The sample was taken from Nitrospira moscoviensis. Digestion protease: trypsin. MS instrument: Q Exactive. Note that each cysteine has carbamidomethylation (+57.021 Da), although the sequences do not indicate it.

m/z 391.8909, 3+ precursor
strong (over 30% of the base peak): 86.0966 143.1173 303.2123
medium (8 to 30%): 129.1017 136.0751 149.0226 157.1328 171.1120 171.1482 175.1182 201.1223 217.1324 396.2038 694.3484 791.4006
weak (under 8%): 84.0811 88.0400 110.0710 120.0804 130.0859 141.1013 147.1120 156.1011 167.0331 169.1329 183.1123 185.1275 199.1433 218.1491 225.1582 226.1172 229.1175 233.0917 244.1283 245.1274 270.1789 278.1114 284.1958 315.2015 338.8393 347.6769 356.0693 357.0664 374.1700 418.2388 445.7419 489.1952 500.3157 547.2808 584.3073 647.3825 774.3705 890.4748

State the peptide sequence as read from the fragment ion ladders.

The neutral mass of the precursor (m/z 391.8909, 3+) is 1172.651 Da.

Here is the y series, read from the C-terminus and starting from water plus a proton (19.018):
y1 175.1182: +156.1004 = R
y2 303.2123: +128.0941 = K
y3 418.2388: +115.0265 = D
y4 547.2808: +129.0420 = E
y5 694.3484: +147.0676 = F
y6 791.4006: +97.0522 = P
y7 890.4748: +99.0742 = V
How far from the last y ion to MH+? 283.18 = a stretch that the mass alone does not identify

We read the b series from the N-terminus, starting from a proton (1.007):
b2 185.1275: +184.1202 = maybe A + L/I; order not shown
b3 284.1958: +99.0683 = V

Partial sequence: {184.1202}VVPFEDKR.

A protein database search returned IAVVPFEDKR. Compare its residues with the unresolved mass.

184.1202 = IA (calculated 184.121)
Calculated mass 1172.655 Da; observed 1172.651 Da.

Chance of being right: 99%
Peak assignments:
86.0966  immonium L/I
143.1173  int AV-CO
303.2123  y2
791.4006  y6
396.2038  y6(2+)
171.1120  int AV
157.1328  a2
175.1182  y1
171.1482  int VV-CO
694.3484  y5
217.1324  int PF-CO
185.1275  b2
84.0811  immonium K-NH3
547.2808  y4
120.0804  immonium F
489.1952  int PFED
245.1274  int PF
418.2388  y3
199.1433  int VV
88.0400  immonium D
890.4748  y7
347.6769  y5(2+)
374.1700  int PFE
284.1958  b3
445.7419  y7(2+)
270.1789  int AVV
244.1283  int DK
774.3705  y6-NH3